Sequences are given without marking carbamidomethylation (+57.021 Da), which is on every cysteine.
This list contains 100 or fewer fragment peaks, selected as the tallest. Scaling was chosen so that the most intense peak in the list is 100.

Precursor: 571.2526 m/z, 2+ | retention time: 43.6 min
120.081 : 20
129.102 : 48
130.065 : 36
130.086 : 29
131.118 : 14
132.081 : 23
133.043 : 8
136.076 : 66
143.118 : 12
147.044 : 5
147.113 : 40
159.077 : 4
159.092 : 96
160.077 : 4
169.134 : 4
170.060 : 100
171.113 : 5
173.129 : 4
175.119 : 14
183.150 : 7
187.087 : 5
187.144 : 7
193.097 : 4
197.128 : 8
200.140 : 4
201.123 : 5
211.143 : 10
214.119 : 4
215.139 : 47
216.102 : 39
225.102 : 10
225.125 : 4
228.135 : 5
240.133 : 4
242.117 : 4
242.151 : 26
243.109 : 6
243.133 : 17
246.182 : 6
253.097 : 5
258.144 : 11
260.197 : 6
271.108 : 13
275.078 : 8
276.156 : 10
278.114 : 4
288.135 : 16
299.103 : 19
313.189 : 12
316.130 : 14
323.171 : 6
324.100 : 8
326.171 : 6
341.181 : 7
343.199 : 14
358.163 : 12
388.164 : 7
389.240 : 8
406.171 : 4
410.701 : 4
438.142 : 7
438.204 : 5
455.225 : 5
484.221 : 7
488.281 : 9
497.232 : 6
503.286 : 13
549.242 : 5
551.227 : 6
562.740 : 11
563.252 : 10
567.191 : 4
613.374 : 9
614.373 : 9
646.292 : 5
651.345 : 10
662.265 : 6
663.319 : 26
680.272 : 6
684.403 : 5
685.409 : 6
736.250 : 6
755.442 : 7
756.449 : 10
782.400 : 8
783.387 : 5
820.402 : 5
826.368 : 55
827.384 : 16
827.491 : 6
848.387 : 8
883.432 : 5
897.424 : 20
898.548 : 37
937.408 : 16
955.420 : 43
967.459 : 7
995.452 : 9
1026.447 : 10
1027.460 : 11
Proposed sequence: WEYCNLEK
Probability correct: 99%
PTMs: only the fixed ones; Elemental formula: C51H72N12O16S; Theoretical neutral mass: 1140.4910 Da; Mass error: -0.3 ppm; Share of listed intensity explained: 35%; Protein's organism: Dicentrarchus labrax; Observed mass: 1140.491 Da; Order taken from the database: none
Fragment annotation: {"y1-H2O": 129.102, "y1-NH3": 130.086, "imm. C(cam)": 133.043, "imm. Y": 136.076, "y1": 147.113, "imm. W": 159.092, "y2-H2O": 258.144, "y2": 276.156, "a2": 288.135, "b2": 316.130, "int. CNL": 388.164, "y3": 389.240, "int. YCN": 438.142, "y4": 503.286, "int. YCNL": 551.227, "precursor-NH3++": 562.740, "int. EYCN": 567.191, "y5-NH3": 646.292, "y5": 663.319, "y7-H2O": 937.408, "y7": 955.420}

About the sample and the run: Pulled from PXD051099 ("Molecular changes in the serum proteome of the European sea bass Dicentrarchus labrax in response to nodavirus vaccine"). Organism: Dicentrarchus labrax. Sample conditions: material: blood serum. Peptides were generated by digestion with trypsin. Source instrument: Orbitrap Exploris 480.